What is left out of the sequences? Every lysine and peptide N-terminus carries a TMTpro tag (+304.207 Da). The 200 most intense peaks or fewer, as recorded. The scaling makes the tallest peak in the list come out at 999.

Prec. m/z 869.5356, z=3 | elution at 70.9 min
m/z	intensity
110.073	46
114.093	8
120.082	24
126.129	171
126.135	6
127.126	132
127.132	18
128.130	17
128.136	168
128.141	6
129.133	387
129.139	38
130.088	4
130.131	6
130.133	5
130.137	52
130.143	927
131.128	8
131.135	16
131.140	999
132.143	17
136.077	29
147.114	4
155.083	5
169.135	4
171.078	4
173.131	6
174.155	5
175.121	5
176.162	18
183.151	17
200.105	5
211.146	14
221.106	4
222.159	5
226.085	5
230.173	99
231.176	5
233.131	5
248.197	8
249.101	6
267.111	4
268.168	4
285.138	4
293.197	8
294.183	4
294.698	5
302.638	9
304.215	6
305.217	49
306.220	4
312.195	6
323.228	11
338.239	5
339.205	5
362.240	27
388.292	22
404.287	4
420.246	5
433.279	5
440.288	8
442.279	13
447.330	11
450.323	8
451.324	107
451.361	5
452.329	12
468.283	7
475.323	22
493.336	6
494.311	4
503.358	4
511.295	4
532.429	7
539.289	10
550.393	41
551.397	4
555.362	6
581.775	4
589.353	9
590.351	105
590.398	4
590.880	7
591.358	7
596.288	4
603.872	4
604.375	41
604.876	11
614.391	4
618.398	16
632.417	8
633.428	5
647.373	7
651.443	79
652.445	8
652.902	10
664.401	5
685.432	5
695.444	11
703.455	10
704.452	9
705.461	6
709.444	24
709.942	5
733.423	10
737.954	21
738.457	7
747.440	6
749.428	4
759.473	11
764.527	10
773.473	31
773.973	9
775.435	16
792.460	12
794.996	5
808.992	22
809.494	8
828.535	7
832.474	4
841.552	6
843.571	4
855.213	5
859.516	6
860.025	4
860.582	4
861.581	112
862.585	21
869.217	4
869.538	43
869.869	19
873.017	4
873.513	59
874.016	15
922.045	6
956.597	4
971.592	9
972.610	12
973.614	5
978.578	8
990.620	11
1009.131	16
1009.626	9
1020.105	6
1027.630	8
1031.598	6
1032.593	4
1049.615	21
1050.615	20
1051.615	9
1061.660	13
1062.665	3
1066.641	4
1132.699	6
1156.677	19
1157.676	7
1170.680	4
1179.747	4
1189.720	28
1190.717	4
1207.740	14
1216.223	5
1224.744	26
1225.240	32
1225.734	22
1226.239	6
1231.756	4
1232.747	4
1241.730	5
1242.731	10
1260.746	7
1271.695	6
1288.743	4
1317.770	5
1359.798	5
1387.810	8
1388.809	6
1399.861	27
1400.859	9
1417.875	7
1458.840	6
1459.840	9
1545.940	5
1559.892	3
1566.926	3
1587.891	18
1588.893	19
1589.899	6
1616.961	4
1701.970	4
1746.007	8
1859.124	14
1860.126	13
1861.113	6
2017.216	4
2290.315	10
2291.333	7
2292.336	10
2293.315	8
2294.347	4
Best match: GLN[Deamidated]GQKPLGAAEPITVK, probability 99%
Modified residues: deamidation on N3 | Formula: C99[13C]21H203N23[15N]6O33 | Precursor error: +8.6 ppm | Matched intensity: 80% | Bond coverage: 16 of 16 | From protein: ELAV-like protein 3 (Elavl3, Q60900) | Species: Mus musculus
Fragment annotation: 126.129 [reporter ion], 126.135 [reporter ion], 127.126 [reporter ion], 127.132 [reporter ion], 128.130 [reporter ion], 128.136 [reporter ion], 128.141 [reporter ion], 129.133 [reporter ion], 129.139 [reporter ion], 130.131 [reporter ion], 130.133 [reporter ion], 130.137 [reporter ion], 130.143 [reporter ion], 131.135 [reporter ion], 131.140 [reporter ion], 132.143 [reporter ion], 183.151 [internal-PL-28], 200.105 [internal-GAA], 211.146 [internal-PL], 268.168 [internal-PLG], 294.183 [internal-PIT-18], 305.217 [intact tag], 306.220 [intact tag isotope], 312.195 [internal-PIT], 339.205 [internal-PLGA], 362.240 [b1], 447.330 [a2], 451.324 [y1], 452.329 [y1 isotope], 475.323 [b2], 539.289 [internal-PLGAAE], 550.393 [y2], 551.397 [y2 isotope], 590.351 [b3], 591.358 [b3 isotope], 604.375 [b6(2+)], 604.876 [b6(2+) isotope], 618.398 [internal-GQK], 633.428 [y3-18], 647.373 [b4], 651.443 [y3], 652.445 [y3 isotope], 652.902 [b7(2+)], 709.444 [b8(2+)], 709.942 [b8(2+) isotope], 733.423 [internal-N[Deamidated]GQK], 737.954 [b9(2+)], 738.457 [b9(2+) isotope], 747.440 [a5], 764.527 [y4], 773.473 [b10(2+)], 773.973 [b10(2+) isotope], 775.435 [b5], 808.992 [b11(2+)], 809.494 [b11(2+) isotope], 843.571 [y5-18], 861.581 [y5], 862.585 [y5 isotope], 869.538 [prec(3+)], 869.869 [prec(3+) isotope], 873.513 [b12(2+)], 874.016 [b12(2+) isotope], 922.045 [b13(2+)], 972.610 [y6-18], 973.614 [y6-18 isotope], 978.578 [b14(2+)], 990.620 [y6], 1009.131 [y14(2+)], 1009.626 [y14(2+) isotope], 1020.105 [b15-18(2+)], 1061.660 [y7], 1062.665 [y7 isotope], 1066.641 [y15(2+)], 1132.699 [y8], 1179.747 [a6], 1189.720 [y9], 1190.717 [y9 isotope], 1207.740 [b6], 1399.861 [y11], 1400.859 [y11 isotope], 1417.875 [b8], 1545.940 [b10], 1746.007 [b12]

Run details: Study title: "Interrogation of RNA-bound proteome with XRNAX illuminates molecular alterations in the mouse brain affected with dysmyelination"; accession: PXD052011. The sample was taken from Mus musculus. Recorded for this sample: material: whole brain. The peptides come from proteins digested with trypsin. Recorded with HCD fragmentation (instrument: Q Exactive HF-X).